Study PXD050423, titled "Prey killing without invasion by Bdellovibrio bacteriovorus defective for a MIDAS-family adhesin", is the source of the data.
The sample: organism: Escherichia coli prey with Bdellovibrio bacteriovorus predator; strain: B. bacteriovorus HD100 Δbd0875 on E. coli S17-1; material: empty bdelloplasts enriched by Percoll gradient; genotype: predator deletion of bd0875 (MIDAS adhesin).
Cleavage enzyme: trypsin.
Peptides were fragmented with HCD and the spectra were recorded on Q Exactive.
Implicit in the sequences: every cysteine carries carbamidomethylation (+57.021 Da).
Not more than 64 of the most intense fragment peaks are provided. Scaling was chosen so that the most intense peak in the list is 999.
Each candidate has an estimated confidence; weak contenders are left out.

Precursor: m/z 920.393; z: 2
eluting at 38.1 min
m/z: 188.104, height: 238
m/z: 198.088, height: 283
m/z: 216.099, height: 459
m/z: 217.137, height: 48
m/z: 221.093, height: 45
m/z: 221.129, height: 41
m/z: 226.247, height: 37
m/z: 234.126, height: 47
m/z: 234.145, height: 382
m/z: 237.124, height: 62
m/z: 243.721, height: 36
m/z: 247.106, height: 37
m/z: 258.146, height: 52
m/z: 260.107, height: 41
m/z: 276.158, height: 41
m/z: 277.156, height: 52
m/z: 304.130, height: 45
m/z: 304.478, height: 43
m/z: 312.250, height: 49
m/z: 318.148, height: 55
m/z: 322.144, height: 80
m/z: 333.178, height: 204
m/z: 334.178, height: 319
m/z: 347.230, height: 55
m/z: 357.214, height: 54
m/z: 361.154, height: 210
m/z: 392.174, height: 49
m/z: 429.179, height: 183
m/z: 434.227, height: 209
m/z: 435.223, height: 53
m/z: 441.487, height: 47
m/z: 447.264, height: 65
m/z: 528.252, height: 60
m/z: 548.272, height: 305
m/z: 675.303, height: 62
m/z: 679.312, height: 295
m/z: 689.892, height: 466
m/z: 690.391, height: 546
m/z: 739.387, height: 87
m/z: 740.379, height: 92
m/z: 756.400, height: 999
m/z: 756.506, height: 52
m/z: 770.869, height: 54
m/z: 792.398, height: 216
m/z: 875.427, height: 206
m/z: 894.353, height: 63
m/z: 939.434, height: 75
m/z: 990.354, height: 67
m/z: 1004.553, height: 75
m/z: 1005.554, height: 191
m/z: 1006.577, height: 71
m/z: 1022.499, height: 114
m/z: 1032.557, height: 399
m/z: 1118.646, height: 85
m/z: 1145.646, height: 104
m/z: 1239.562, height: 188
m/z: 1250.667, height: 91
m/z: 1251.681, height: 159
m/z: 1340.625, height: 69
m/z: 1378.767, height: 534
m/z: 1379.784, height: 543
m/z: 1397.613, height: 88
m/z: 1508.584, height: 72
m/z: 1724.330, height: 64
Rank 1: NTYGTGCFM[+15.9949]LMNTGEK
Est. probability: 99%
Mods: oxidation on M9
Precursor neutral mass: 1838.771 Da
Order not fixed by the main ion series: N1-T2, Y3-F8, E15-K16
Assigned peaks:
- 216.10: b2
- 548.27: y5
- 679.31: y6
- 198.09: b2-H2O
- 188.10: a2
- 792.40: y7
- 361.15: b3-H2O
- 434.23: y4
- 333.18: y3
- 1239.56: y11-CH4SO
- 1022.50: y9-CH4SO
- 322.14: int. TYG
- 939.43: y8
- 258.15: y2-H2O
- 304.13: int. TYG-H2O
- 276.16: y2